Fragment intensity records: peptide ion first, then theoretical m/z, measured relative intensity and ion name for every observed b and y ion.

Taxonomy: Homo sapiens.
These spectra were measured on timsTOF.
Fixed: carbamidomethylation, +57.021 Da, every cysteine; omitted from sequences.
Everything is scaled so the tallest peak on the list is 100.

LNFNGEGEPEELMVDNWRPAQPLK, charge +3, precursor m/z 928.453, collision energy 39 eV
peak 228.134 63 "b2"
peak 357.250 98 "y3"
peak 375.203 52 "b3"
peak 498.293 52 "y8²⁺"
peak 612.828 90 "y10²⁺"
peak 653.398 52 "y6"
peak 662.362 74 "y11²⁺"
peak 727.882 77 "y12²⁺"
peak 809.499 10 "y7"
peak 861.374 54 "b8"
peak 961.993 21 "y16²⁺"
peak 995.578 100 "y8"
peak 1026.515 62 "y17²⁺"
peak 1055.025 51 "y18²⁺"
peak 1119.547 45 "y19²⁺"
peak 1148.057 41 "y20²⁺"
peak 1150.026 8 "b20²⁺"
peak 1323.717 56 "y11"

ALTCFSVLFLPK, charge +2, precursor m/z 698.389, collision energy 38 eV
peak 244.166 52 "y2"
peak 357.250 49 "y3"
peak 504.318 36 "y4"
peak 617.402 27 "y5"
peak 716.471 43 "y6"
peak 803.503 100 "y7"
peak 950.571 99 "y8"
peak 1110.602 42 "y9"
peak 1211.649 53 "y10"

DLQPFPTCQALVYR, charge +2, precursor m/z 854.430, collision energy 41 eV
peak 338.182 18 "y2"
peak 357.177 73 "b3"
peak 437.251 11 "y3"
peak 454.230 24 "b4"
peak 550.335 15 "y4"
peak 601.298 45 "b5"
peak 621.372 21 "y5"
peak 698.351 6 "b6"
peak 749.430 15 "y6"
peak 909.461 40 "y7"
peak 1010.509 16 "y8"
peak 1087.488 11 "b9"
peak 1107.562 100 "y9"
peak 1254.630 12 "y10"
peak 1351.683 42 "y11"

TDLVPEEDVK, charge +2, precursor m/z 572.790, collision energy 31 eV
peak 330.166 46 "b3"
peak 361.208 31 "y3"
peak 429.234 40 "b4"
peak 490.251 52 "y4"
peak 619.293 33 "y5"
peak 716.346 100 "y6"
peak 815.415 41 "y7"
peak 928.499 30 "y8"

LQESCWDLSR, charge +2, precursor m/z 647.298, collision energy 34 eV
peak 375.235 46 "y3"
peak 490.262 100 "y4"
peak 676.341 59 "y5"
peak 836.372 61 "y6"
peak 923.404 53 "y7"
peak 1052.447 54 "y8"
peak 1180.505 39 "y9"

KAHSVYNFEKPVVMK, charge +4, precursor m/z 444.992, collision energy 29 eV
peak 278.153 51 "y2"
peak 424.230 100 "b4"
peak 476.290 94 "y4"
peak 489.278 50 "y8²⁺"
peak 523.299 94 "b5"
peak 573.343 8 "y5"
peak 686.362 17 "b6"
peak 701.438 54 "y6"
peak 750.404 28 "b13²⁺"
peak 800.405 54 "b7"
peak 830.480 63 "y7"

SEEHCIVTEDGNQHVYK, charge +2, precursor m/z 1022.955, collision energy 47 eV
peak 409.245 100 "y3"
peak 483.183 75 "b4"
peak 643.214 76 "b5"
peak 756.298 95 "b6"
peak 855.367 52 "b7"
peak 1289.612 66 "y11"

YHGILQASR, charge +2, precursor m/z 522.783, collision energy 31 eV
peak 301.130 30 "b2"
peak 358.151 20 "b3"
peak 461.247 20 "y4"
peak 471.235 15 "b4"
peak 574.331 13 "y5"
peak 584.319 15 "b5"
peak 687.415 13 "y6"
peak 712.378 7 "b6"
peak 744.436 100 "y7"
peak 783.415 10 "b7"
peak 881.495 17 "y8"